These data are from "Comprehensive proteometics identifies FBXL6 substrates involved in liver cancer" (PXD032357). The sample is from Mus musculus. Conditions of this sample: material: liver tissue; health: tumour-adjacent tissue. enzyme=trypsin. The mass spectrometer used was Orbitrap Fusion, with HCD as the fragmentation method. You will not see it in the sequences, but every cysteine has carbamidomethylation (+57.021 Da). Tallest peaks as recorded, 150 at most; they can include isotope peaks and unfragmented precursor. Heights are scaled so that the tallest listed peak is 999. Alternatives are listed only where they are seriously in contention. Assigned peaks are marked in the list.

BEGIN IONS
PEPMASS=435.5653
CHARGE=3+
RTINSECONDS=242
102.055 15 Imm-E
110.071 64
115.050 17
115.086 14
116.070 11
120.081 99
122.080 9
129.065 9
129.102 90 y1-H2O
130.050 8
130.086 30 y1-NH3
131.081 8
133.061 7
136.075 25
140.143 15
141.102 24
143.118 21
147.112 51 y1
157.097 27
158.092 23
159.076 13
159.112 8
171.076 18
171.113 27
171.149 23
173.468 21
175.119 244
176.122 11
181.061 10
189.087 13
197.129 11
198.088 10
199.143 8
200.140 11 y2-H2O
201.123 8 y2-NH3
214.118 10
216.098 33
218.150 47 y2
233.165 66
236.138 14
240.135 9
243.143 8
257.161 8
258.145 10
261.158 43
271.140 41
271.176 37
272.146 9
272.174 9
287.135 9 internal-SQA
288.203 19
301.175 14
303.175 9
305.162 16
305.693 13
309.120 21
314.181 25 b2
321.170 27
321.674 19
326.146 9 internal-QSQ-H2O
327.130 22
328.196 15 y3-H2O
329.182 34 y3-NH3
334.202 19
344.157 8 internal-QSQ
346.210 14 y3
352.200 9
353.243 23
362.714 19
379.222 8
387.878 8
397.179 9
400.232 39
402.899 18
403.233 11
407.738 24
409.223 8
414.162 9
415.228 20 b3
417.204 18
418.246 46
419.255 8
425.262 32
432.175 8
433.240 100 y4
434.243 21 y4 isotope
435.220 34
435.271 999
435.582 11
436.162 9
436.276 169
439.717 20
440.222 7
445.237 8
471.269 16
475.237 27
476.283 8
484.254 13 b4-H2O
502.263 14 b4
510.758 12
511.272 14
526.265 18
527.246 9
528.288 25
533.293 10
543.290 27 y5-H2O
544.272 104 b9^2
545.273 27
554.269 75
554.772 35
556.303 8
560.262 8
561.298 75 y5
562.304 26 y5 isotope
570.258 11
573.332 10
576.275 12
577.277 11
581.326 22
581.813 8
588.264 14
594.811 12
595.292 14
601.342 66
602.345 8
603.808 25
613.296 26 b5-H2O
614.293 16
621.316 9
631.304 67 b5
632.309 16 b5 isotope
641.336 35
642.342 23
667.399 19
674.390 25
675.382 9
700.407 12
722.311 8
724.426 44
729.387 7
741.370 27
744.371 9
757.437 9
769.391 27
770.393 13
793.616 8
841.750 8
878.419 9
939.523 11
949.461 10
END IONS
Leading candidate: AK(gg)TSEIQSQAK
Confidence: secure
Runners-up: n/a
Mods: a diglycine remnant of ubiquitin on K2 | Precursor mass error: +0.7 ppm | Explained intensity: 19% | Backbone bonds with an ion: 9 of 10 | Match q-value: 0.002 | Organism: Mus musculus